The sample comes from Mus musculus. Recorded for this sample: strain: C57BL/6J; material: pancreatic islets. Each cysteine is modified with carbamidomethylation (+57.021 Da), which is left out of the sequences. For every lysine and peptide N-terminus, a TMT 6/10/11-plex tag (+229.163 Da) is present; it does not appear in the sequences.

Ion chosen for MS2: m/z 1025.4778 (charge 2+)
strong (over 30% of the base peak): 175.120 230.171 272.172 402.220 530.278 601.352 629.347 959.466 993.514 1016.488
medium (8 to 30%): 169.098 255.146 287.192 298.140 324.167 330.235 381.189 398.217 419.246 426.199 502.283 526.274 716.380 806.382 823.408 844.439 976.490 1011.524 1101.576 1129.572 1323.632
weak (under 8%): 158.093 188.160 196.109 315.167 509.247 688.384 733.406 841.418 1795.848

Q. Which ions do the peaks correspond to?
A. 402.220 = b2; 272.172 = y2; 530.278 = b3; 993.514 = y10-H3PO4; 175.120 = y1; 959.466 = b7; 230.171 = whole tag; 1016.488 = b8; 629.347 = b4; 601.352 = a4; 823.408 = y8-H3PO4; 502.283 = a3; 1101.576 = a9; 255.146 = y2-NH3; 526.274 = y5-H3PO4; 1129.572 = b9; 716.380 = b5; 298.140 = int(PAE); 169.098 = int(PA); 287.192 = b1; 426.199 = int(PAEQ); 1323.632 = y13-H3PO4; 844.439 = b6; 398.217 = y4-H3PO4; 976.490 = p-H3PO4++; 158.093 = y1-NH3; 315.167 = int(QVS); 688.384 = a5

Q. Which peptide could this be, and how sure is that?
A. GDQVSQN(deam)GLPAEQGS(ph)PR (prob. 99%)

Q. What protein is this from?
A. Spectrin beta chain, non-erythrocytic 1 (Sptbn1, Q62261), residues 2123 to 2139.

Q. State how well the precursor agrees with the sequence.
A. The computed m/z is 1025.4756; the error is therefore +2.1 ppm.